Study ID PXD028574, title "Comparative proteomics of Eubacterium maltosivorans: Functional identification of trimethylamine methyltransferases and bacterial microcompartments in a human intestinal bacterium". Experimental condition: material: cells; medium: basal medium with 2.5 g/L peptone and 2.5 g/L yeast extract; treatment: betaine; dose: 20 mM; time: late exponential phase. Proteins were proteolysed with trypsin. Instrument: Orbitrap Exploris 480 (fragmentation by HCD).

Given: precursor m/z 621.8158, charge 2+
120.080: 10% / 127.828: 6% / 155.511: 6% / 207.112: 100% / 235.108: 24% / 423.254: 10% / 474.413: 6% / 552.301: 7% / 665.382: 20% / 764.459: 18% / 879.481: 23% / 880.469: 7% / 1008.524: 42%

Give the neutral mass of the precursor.
1241.617 Da, where the mass equals 2 times (m/z − 1.00728).

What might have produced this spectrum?
SFEDVLEYLK (0.99)

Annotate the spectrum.
207.112 = a2 | 1008.524 = y8 | 235.108 = b2 | 879.481 = y7 | 665.382 = y5 | 764.459 = y6 | 120.080 = Imm-F | 423.254 = y3 | 552.301 = y4